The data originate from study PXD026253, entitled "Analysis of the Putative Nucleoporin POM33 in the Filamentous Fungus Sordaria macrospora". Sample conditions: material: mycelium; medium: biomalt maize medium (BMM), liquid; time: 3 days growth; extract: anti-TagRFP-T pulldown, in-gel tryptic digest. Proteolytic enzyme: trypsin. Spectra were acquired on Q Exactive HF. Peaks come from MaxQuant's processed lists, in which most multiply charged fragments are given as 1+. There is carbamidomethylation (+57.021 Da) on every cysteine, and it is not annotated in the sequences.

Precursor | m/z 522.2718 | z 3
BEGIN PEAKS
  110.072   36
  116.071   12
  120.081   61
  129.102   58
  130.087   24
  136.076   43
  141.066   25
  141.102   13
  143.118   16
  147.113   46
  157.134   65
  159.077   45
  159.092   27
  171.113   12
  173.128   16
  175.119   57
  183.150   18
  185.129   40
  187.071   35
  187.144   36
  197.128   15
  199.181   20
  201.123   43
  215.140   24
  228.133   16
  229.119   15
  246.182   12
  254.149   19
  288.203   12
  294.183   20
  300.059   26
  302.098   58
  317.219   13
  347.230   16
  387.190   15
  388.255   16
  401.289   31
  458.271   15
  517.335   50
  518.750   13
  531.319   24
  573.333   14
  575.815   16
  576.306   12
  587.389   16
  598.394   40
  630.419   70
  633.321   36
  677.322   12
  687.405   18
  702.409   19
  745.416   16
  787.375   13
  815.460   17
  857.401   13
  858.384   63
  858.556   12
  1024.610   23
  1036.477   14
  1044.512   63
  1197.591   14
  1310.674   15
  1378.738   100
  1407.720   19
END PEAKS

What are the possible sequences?
  DAIDRYEDSVIIR 0.99

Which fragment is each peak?
y11+ 1378.738, y1+ 175.119, a2+ 159.077, Y immonium 136.076, y10++ 633.321, b2+ 187.071, y3+ 401.289, y6+ 702.409, y9++ 575.815, y5+ 587.389, y2+ 288.203

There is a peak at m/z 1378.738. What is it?
m/z 1378.738 is labelled y11+, which refers to the last 11 residues (IDRYEDSVIIR), charge 1+.